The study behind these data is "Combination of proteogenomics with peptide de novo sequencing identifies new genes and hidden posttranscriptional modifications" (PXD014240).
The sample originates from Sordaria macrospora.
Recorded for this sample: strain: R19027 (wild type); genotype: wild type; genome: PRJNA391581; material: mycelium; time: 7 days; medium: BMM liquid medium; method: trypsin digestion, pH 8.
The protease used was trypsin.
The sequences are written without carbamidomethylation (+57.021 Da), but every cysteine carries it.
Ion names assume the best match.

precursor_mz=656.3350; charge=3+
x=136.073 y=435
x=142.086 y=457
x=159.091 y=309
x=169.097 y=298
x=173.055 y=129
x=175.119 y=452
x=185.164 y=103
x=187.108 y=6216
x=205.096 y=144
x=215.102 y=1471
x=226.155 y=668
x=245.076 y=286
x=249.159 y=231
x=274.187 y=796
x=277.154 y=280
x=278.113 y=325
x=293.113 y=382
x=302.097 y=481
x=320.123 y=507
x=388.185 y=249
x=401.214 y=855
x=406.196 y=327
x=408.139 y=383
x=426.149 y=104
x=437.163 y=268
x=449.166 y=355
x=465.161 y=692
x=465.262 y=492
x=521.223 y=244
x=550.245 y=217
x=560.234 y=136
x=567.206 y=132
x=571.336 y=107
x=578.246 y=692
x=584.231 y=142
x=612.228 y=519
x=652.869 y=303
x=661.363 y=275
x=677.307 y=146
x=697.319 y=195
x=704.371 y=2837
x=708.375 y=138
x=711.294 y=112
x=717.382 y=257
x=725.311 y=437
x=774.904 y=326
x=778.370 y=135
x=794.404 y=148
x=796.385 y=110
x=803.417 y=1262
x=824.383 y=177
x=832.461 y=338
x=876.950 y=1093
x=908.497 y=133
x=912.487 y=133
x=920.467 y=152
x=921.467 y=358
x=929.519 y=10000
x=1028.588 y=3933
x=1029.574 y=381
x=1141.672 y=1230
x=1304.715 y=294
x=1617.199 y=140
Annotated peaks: 175.12 y1, 274.19 y2, 704.37 y6, 832.46 y7, 929.52 y8, 465.26 y8++, 1028.59 y9, 1141.67 y10, 571.34 y10++, 652.87 y11++, 717.38 y12++, 774.90 y13++, 803.42 y14++, 876.95 y15++, 215.10 b2, 912.49 y8-NH3, 794.40 y14-H2O++, 187.11 a2, 173.06 GD internal, 205.10 FG internal, 226.16 PK internal, 245.08 DE internal, 249.16 YI-CO internal, 277.15 YI internal, 293.11 EY internal, 302.10 GDE internal, 320.12 FGD internal, 388.19 EYI-H2O internal, 406.20 EYI internal, 408.14 DEY internal, 449.17 FGDE internal, 465.16 GDEY internal, 521.22 DEYI internal, 136.07 Imm-Y
ID: DVFGDEYIVPKPGFEVR [99%]
Modifications: none
Molecular formula: C92H135N21O27
Calculated mass: 1965.9836 Da
Precursor error: -0.2 ppm
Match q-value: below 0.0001
Residues the ladder does not order: D1-V2, P12-E15